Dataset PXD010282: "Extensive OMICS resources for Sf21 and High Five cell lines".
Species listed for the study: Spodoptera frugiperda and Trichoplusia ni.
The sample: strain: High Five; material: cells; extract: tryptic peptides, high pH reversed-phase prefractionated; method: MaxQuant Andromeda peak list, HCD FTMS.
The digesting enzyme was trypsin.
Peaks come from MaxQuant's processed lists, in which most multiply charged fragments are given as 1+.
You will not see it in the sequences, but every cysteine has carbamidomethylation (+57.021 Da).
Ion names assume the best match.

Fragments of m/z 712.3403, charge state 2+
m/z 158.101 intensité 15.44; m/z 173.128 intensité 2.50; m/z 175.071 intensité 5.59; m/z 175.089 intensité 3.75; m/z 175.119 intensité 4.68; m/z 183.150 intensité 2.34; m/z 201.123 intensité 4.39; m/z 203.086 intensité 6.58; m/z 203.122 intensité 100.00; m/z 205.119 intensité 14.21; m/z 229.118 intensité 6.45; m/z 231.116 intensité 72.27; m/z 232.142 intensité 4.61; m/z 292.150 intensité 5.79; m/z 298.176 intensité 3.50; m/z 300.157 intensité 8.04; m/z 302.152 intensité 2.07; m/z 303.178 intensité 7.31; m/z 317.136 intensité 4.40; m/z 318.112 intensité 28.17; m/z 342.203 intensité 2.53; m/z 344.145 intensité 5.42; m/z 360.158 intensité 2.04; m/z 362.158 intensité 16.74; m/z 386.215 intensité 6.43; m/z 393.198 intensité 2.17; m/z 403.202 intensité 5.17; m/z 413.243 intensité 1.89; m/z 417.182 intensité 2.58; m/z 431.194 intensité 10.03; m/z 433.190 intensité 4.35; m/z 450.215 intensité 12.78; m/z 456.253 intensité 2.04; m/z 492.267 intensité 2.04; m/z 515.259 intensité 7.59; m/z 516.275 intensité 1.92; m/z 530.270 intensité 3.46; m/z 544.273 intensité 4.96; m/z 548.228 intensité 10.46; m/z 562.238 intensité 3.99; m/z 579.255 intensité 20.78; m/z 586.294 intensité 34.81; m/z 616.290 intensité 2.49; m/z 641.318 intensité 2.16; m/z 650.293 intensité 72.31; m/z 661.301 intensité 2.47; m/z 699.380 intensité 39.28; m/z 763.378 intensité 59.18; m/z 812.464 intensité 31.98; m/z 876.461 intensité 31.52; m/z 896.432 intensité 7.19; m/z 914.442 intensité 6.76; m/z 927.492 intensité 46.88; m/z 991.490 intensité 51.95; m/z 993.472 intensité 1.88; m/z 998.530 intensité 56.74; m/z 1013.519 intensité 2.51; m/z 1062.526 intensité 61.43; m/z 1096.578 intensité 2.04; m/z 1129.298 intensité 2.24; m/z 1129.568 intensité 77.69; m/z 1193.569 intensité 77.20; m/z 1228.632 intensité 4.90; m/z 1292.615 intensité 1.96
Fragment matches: y1 +R 175.119; y2 +G 232.142; y3 +A 303.178; y4 +M[Oxidation] 450.215; y5 +E 579.255; y6 +A 650.293; y7 +L 763.378; y8 +L 876.461; y9 +D 991.490; y10 +A 1062.526; y11 +M 1193.569; b2 +MV 231.116; b3 +M 362.158; b4 +A 433.190; b6 +DL 661.301; y4-CH4SO 386.215; y5-CH4SO 515.259; y6-CH4SO 586.294; y6-NH3^2 317.136; y7-CH4SO 699.380; y8-CH4SO 812.464; y9-CH4SO 927.492; y10-CH4SO 998.530; y11-CH4SO 1129.568; y12-CH4SO 1228.632; b3-H2O 344.145; a2 203.122; MA-CO internal 175.089; DL-CO internal 201.123; MA internal 203.086; DL internal 229.118; ADL internal 300.157; VMA internal 302.152; MAD internal 318.112; DLL internal 342.203; ADLL internal 413.243; VMAD internal 417.182; MADL internal 431.194
Matches:
* MVMADLLAEM[Oxidation]AGR (confident, 99%)
Modified residues: oxidation on M10 | Calculated mass: 1422.6669 Da | Bond coverage: 11 of 12